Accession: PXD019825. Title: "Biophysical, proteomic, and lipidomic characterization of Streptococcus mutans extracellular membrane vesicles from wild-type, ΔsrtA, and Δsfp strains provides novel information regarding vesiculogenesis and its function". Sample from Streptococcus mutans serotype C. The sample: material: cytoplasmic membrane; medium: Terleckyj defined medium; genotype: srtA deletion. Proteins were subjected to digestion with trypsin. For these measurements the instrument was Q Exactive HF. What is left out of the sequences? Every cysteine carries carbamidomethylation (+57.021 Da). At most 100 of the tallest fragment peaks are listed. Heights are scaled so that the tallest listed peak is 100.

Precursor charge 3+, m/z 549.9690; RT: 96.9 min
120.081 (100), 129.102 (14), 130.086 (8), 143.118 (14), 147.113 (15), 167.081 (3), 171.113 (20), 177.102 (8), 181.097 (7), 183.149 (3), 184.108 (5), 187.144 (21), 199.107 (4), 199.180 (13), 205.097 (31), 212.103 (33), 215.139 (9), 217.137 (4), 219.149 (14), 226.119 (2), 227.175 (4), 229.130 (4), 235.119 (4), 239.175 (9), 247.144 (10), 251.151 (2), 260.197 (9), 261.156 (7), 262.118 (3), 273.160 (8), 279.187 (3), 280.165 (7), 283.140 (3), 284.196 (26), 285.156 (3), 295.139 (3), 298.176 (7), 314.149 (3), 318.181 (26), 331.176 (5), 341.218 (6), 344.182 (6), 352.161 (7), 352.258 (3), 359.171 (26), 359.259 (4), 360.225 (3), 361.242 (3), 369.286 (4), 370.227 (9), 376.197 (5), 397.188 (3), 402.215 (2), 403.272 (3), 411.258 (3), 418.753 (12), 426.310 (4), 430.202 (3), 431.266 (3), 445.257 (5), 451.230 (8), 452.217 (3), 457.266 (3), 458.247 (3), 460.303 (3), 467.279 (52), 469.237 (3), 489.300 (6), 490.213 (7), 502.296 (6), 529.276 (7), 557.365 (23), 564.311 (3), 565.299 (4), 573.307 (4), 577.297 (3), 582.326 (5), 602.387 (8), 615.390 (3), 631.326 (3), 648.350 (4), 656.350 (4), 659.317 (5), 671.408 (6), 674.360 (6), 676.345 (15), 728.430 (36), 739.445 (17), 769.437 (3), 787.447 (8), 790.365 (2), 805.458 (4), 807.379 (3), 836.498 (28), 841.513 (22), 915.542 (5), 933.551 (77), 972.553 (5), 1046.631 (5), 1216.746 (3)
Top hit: VFAPNFMIGNPTVLK
Est. probability: 99%
Runners-up: none in contention
Chemical formula: C78H122N18O19S | Calculated mass: 1646.8854 Da | Error: -0.2 ppm | Explained intensity: 39% | Bonds covered: 10 of 14 | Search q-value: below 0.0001 | Protein: NAD-dependent succinate-semialdehyde dehydrogenase (IGS65_007430, A0AAX1K196) | Residues: 141-155 | Taxon: Streptococcus mutans | Precursor neutral mass: 1646.885 Da | Residues the ladder does not order: V1-F2, P4-N5, P11-V13
Ions assigned: Imm-F (120.081) | y7 (728.430) | internal PNF (359.171) | b3 (318.181) | y5 (557.365) | y8 (841.513) | b6 (676.345) | y1 (147.113) | y1-H2O (129.102) | a2 (219.149) | b2 (247.144) | y2 (260.197) | y1-NH3 (130.086) | internal PTV-H2O (280.165) | b5 (529.276) | internal PNFM (490.213) | internal PTV (298.176) | y6 (671.408) | b6-NH3 (659.317) | y9 (972.553) | a6 (648.350) | b2-H2O (229.130) | b7 (807.379) | internal APN (283.140) | internal PTVL (411.258) | y5^2+ (279.187) | internal IGN (285.156) | b7-NH3 (790.365)
Likely interfering peptide: FGLIGLLPPHIQTLK (3+, m/z 549.67): b2 (205.097) | y3 (361.242) | b4 (431.266) | y4 (489.300) | y5 (602.387) | y6 (739.445) | y7 (836.498) | y8 (933.551) | y9 (1046.631) | y11 (1216.746)